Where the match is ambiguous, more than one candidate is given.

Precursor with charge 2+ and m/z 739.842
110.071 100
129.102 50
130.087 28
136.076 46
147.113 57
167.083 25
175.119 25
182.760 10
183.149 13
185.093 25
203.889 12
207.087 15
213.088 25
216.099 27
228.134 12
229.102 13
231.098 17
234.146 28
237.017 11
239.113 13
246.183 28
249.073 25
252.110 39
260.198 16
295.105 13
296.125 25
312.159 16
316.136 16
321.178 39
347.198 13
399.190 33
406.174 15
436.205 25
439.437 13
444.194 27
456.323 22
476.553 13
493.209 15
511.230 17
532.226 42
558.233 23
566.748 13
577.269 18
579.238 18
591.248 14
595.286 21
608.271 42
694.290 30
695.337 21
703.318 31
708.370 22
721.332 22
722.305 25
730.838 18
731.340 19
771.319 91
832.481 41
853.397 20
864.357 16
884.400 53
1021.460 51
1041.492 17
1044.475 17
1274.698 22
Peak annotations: 147.113 (y1 +K); 234.146 (y2 +S); 321.178 (y3 +S); 436.205 (y4 +D); 771.319 (y7 +GYD); 884.400 (y8 +I); 1021.460 (y9 +H); 511.230 (y9++); 231.098 (b2 +ET); 595.286 (b5 +VQH); 708.370 (b6 +I); 129.102 (y1-H2O); 130.087 (y1-NH3); 566.748 (y10-NH3++); 213.088 (b2-H2O); 312.159 (b3-H2O); 577.269 (b5-H2O); 730.838 (p-H2O++); 228.134 (internal VQ); 110.071 (imm H); 136.076 (imm Y); 731.340 (p-H2O++ iso1)
Candidate: ETVQHIGYDDSSK
Probability correct: 0.99
Calculated mass: 1477.6685 Da | Neutral mass: 1477.669 Da

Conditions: Source species: Drosophila melanogaster. Sample conditions: strain: Schneider 2 (S2) cells; material: cultured cells; medium: Sf-900II serum-free medium. Peptides were produced with trypsin as the protease.